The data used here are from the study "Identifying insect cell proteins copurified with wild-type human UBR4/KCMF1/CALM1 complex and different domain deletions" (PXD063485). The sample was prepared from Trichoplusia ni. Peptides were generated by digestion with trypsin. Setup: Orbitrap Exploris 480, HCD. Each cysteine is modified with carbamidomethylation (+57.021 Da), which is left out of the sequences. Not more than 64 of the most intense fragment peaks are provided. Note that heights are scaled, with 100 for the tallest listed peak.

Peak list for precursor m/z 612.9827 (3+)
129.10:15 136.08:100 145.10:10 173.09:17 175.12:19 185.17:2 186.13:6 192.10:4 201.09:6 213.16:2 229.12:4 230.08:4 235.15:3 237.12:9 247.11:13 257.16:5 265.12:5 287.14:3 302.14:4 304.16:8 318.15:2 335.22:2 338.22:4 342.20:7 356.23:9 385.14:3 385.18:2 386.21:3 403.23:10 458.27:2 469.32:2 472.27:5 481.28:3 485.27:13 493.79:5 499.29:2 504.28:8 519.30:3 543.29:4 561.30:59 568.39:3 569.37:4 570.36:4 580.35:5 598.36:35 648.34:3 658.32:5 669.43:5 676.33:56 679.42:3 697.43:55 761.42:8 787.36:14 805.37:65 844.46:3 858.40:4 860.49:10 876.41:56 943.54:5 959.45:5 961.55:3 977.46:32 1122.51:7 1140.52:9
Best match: AGKVELVYTAEDGTVER
Posterior probability: 99%
Other possibilities: n/a
Molecular formula: C79H129N21O29 | Matched intensity: 91% | Backbone bonds with an ion: 14 of 16 | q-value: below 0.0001 | Source protein: Isocitrate dehydrogenase [NADP] (LOC113492710, A0A7E5VCU5) | Location: 175-191 | Taxon: Trichoplusia ni | Measured neutral mass: 1835.926 Da
Peak assignments:
129.10 15 ?
136.08 100 Imm-Y
145.10 10 int TA-CO
173.09 17 int TA
175.12 19 y1
185.17 2 int LV-CO
186.13 6 int GK
192.10 4 ?
201.09 6 int AE
213.16 2 int LV
229.12 4 int VE
230.08 4 ?
235.15 3 ?
237.12 9 int YT-CO
247.11 13 int YT-H2O
257.16 5 b3
265.12 5 int YT
287.14 3 y2-NH3
302.14 4 int TAE
304.16 8 y2
318.15 2 ?
335.22 2 ?
338.22 4 b4-H2O
342.20 7 int VEL
356.23 9 b4
385.14 3 ?
385.18 2 ?
386.21 3 y3-NH3
403.23 10 y3
458.27 2 ?
469.32 2 ?
472.27 5 b9-H2O++
481.28 3 b9++
485.27 13 b5
493.79 5 ?
499.29 2 ?
504.28 8 y4
519.30 3 ?
543.29 4 y5-H2O
561.30 59 y5
568.39 3 ?
569.37 4 ?
570.36 4 a6
580.35 5 b6-H2O
598.36 35 b6
648.34 3 ?
658.32 5 y6-H2O
669.43 5 a7
676.33 56 y6
679.42 3 b7-H2O
697.43 55 b7
761.42 8 ?
787.36 14 y7-H2O
805.37 65 y7
844.46 3 ?
858.40 4 y8-H2O
860.49 10 b8
876.41 56 y8
943.54 5 b9-H2O
959.45 5 y9-H2O
961.55 3 b9
977.46 32 y9
1122.51 7 y10-H2O
1140.52 9 y10